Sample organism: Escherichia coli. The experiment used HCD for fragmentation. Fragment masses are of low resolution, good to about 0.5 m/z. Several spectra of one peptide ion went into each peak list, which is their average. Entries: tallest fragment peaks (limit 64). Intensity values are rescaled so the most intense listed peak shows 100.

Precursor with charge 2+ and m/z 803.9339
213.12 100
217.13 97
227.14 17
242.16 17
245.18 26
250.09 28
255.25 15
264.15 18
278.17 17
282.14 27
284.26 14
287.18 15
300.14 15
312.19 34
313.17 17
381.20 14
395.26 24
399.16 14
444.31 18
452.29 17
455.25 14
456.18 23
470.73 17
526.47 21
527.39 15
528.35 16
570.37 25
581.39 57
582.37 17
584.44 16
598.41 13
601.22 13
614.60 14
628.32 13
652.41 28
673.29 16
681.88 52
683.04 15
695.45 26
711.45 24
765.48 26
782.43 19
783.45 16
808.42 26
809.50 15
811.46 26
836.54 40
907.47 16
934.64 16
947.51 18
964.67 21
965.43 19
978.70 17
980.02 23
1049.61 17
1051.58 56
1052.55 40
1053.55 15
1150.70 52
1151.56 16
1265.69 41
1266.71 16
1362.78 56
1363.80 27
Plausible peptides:
1) MIPDVSQALAWL(+6)EK (prob. 99%)
Modified residues: a heavy SILAC label on L12
Elemental formula: C67[13C]6H117N17O21S
Calculated mass: 1605.8532 Da
Bonds covered: 10 of 13
From protein: Glutamate--cysteine ligase (gshA, P0A6W9)
Position in protein: 1-14
Order taken from the database: M1-I2, L12-K14
Labelled peaks:
395.26,y3+
581.39,y4+
652.41,y5+
765.48,y6+
836.54,y7+
964.67,y8+
1051.58,y9+
526.47,y9++
1150.70,y10+
1265.69,y11+
1362.78,y12+
681.88,y12++
245.18,b2+
227.14,b2-H2O+
217.13,a2+
528.35,a5+
582.37,y4+ isotope
1052.55,y9+ isotope
1151.56,y10+ isotope
1266.71,y11+ isotope
1363.80,y12+ isotope